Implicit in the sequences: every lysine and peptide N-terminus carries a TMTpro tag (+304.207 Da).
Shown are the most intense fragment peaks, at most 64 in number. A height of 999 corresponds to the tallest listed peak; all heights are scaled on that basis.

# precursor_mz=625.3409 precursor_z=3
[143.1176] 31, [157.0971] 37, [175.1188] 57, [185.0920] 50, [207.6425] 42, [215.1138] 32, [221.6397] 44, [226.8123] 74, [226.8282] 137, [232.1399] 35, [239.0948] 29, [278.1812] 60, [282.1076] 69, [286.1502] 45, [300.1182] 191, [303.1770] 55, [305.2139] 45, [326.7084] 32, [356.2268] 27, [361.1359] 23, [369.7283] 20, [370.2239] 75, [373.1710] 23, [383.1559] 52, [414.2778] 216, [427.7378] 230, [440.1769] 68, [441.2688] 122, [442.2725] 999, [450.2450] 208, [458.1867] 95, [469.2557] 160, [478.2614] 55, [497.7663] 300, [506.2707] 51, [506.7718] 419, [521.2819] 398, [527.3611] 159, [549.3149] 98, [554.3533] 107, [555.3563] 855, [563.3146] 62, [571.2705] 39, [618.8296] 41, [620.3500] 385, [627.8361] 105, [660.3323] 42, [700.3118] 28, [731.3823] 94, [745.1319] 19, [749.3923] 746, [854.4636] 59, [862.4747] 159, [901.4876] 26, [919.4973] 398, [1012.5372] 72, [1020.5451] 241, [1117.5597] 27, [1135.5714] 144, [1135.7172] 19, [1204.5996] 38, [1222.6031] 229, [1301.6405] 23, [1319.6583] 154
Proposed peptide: HLPSDTGIEVAFAGR 99%
PTMs: only the fixed ones; Calculated mass: 1873.0019 Da; Cleavages seen: 14 of 14; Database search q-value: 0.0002; Precursor neutral mass: 1873.001 Da
Fragment assignments:
[143.1176] 31 <?>, [157.0971] 37 <int(PS-CO)>, [175.1188] 57 <y1>, [185.0920] 50 <int(PS)>, [207.6425] 42 <?>, [215.1138] 32 <y2-NH3>, [221.6397] 44 <b1++>, [226.8123] 74 <?>, [226.8282] 137 <?>, [232.1399] 35 <y2>, [239.0948] 29 <?>, [278.1812] 60 <b2++>, [282.1076] 69 <int(PSD-H2O)>, [286.1502] 45 <y3-NH3>, [300.1182] 191 <int(PSD)>, [303.1770] 55 <y3>, [305.2139] 45 <intact tag>, [326.7084] 32 <b3++>, [356.2268] 27 <?>, [361.1359] 23 <int(SDTG)>, [369.7283] 20 <?>, [370.2239] 75 <b4++>, [373.1710] 23 <?>, [383.1559] 52 <?>, [414.2778] 216 <a1>, [427.7378] 230 <b5++>, [440.1769] 68 <?>, [441.2688] 122 <?>, [442.2725] 999 <b1>, [450.2450] 208 <y4>, [458.1867] 95 <int(PSDTG)>, [469.2557] 160 <b6-H2O++>, [478.2614] 55 <b6++>, [497.7663] 300 <b7-H2O++>, [506.2707] 51 <?>, [506.7718] 419 <b7++>, [521.2819] 398 <y5>, [527.3611] 159 <a2>, [549.3149] 98 <?>, [554.3533] 107 <?>, [555.3563] 855 <b2>, [563.3146] 62 <b8++>, [571.2705] 39 <int(PSDTGI)>, [618.8296] 41 <b9-H2O++>, [620.3500] 385 <y6>, [627.8361] 105 <b9++>, [660.3323] 42 <y13++>, [700.3118] 28 <?>, [731.3823] 94 <y7-H2O>, [745.1319] 19 <?>, [749.3923] 746 <y7>, [854.4636] 59 <b5>, [862.4747] 159 <y8>, [901.4876] 26 <y9-H2O>, [919.4973] 398 <y9>, [1012.5372] 72 <b7>, [1020.5451] 241 <y10>, [1117.5597] 27 <y11-H2O>, [1135.5714] 144 <y11>, [1135.7172] 19 <?>, [1204.5996] 38 <y12-H2O>, [1222.6031] 229 <y12>, [1301.6405] 23 <y13-H2O>, [1319.6583] 154 <y13>

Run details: Proteolysis was carried out with trypsin. Measurements were performed with Orbitrap Fusion Lumos as the instrument.